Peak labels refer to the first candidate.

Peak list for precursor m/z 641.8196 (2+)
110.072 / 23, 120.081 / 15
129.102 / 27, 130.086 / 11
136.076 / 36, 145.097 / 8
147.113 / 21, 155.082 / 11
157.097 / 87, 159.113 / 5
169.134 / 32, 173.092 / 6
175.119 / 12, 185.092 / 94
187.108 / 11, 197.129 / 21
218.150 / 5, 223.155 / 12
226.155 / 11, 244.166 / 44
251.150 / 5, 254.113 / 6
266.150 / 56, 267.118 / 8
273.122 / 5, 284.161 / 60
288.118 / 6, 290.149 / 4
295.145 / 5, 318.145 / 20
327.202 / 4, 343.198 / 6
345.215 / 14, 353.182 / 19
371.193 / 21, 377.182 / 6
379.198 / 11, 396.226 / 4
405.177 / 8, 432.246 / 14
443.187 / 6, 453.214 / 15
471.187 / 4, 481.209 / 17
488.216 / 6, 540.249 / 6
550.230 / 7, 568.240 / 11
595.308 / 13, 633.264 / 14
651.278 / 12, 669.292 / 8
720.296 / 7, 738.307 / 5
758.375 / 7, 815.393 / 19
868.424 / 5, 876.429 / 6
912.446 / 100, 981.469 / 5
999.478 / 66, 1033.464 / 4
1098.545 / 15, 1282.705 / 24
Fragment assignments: 147.11 (y(1)+); 244.17 (y(2)+); 345.22 (y(3)+); 432.25 (y(4)+); 595.31 (y(5)+); 758.38 (y(6)+); 815.39 (y(7)+); 912.45 (y(8)+); 999.48 (y(9)+); 1098.55 (y(10)+); 185.09 (b(2)+); 284.16 (b(3)+); 371.19 (b(4)+); 129.10 (y(1)-H2O+); 130.09 (y(1)-NH3+); 226.16 (y(2)-H2O+); 327.20 (y(3)-H2O+); 981.47 (y(9)-H2O+); 266.15 (b(3)-H2O+); 353.18 (b(4)-H2O+); 157.10 (a(2)+); 343.20 (a(4)+); 155.08 (int PG); 159.11 (int VS-CO); 169.13 (int PV-CO); 187.11 (int VS); 197.13 (int PV); 318.15 (int PGY); 405.18 (int SPGY); 471.19 (int GYYS); 481.21 (int PGYY); 568.24 (int PGYYS); 669.29 (int PGYYST); 136.08 (Y immonium)
Suggested sequence: SPVSPGYYSTPK, confident, 99%
Formula: C59H87N13O19
Share of listed intensity explained: 78%
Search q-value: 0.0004
Order not fixed by the main ion series: S1-P2

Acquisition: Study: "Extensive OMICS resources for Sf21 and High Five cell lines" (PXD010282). Organisms in this study: Spodoptera frugiperda and Trichoplusia ni. Conditions of this sample: strain: Sf21; material: cells; extract: tryptic peptides, high pH reversed-phase prefractionated; method: MaxQuant Andromeda peak list, HCD FTMS. The digest was prepared with trypsin. Charge deconvolution was applied to those fragments whose charge was readable.